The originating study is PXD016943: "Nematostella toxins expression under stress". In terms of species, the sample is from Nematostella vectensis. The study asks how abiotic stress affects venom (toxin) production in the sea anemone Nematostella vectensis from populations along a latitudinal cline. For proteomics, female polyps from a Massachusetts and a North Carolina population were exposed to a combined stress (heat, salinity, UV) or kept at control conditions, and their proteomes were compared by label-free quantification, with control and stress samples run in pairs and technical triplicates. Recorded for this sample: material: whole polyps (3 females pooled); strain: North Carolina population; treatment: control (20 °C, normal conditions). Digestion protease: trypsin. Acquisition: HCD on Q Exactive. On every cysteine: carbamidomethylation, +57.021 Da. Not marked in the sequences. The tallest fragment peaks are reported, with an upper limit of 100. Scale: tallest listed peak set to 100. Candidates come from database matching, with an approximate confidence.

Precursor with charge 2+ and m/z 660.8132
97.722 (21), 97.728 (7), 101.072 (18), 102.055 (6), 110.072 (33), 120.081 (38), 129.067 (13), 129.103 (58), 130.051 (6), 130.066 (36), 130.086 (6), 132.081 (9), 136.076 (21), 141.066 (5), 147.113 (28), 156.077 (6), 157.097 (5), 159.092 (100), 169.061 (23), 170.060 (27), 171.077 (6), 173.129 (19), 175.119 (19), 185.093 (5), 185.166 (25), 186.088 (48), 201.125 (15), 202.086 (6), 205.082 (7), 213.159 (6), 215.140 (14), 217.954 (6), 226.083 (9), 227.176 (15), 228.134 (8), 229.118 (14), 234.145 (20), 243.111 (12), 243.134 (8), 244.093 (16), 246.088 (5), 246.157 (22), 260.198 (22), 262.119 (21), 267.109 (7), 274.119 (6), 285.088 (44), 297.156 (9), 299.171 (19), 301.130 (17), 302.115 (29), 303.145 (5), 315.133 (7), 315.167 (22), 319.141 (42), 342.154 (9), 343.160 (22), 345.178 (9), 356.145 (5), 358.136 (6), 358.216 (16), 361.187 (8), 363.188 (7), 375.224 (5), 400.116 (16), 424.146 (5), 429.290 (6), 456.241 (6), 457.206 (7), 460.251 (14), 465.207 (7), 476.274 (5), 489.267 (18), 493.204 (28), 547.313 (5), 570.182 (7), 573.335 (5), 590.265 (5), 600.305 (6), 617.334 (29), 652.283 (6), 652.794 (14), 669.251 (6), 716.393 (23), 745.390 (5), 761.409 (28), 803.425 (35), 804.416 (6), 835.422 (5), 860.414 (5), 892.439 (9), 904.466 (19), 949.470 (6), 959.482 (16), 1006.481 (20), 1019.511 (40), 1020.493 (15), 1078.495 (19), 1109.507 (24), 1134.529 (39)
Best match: GQENMVDALESK 90%
Explained intensity: 18% | Protein: Sorting nexin-8 (NEMVEDRAFT_v1g248001, A7SXR2)
Peak assignments:
* 101.072 = Imm-Q
* 102.055 = Imm-E
* 129.103 = y1-H2O
* 130.086 = y1-NH3
* 147.113 = y1
* 169.061 = b2-NH3
* 186.088 = b2
* 234.145 = y2
* 315.133 = b3
* 345.178 = y3-H2O
* 363.188 = y3
* 476.274 = y4
* 547.313 = y5
* 761.409 = y7
* 892.439 = y8
* 1006.481 = y9